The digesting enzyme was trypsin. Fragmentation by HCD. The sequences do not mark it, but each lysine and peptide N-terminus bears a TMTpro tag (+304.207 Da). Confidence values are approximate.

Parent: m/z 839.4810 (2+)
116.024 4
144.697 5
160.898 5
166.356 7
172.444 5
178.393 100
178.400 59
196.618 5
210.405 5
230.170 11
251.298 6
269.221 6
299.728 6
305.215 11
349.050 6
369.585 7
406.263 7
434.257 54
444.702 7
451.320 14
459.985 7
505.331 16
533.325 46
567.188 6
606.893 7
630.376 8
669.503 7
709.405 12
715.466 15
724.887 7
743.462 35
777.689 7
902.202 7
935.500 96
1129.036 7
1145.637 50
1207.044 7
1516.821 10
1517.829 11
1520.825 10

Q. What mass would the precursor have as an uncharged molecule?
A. Evaluating 2 × (m/z − 1.00728) gives 1676.947 Da.

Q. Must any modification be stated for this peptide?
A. No, none.

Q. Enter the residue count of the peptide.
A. The peptide has 9 residues.

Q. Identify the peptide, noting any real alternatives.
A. EVPIPEEEK [confident, 98%]

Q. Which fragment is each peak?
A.
m/z 935.500: y5
m/z 434.257: b1
m/z 1145.637: y7
m/z 533.325: b2
m/z 743.462: b4
m/z 505.331: a2
m/z 715.466: a4
m/z 451.320: y1
m/z 709.405: y3
m/z 305.215: cleaved tag
m/z 630.376: b3
m/z 406.263: a1

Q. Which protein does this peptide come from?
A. ATP-dependent molecular chaperone HSC82 (HSC82, P15108), residues 216 to 224; it is shared, with other genes numbering 1.